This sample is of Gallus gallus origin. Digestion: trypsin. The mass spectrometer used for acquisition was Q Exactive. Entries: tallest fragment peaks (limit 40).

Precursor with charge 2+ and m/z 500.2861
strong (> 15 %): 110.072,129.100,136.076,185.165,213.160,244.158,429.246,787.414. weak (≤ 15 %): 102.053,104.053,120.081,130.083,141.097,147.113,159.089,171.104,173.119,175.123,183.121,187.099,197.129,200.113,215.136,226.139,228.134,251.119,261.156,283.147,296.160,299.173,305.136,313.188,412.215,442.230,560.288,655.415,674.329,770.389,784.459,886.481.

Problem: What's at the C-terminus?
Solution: K (lysine).

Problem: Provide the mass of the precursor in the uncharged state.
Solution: 998.558 Da, i.e. (m/z − 1.00728) × 2.

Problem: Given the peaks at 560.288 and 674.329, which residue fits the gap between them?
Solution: Peak-to-peak difference 114.041; matches asparagine (N), residue mass 114.043.

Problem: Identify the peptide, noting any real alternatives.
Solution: LVLNMPANK
Match confidence: 99%
Competing matches: n/a

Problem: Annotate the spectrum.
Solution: 147.11 [y1], 261.16 [y2], 429.25 [y4], 560.29 [y5], 674.33 [y6], 787.41 [y7], 886.48 [y8], 213.16 [b2], 412.22 [y4-NH3], 770.39 [y7-NH3], 185.17 [a2], 228.13 [LN internal], 104.05 [M immonium]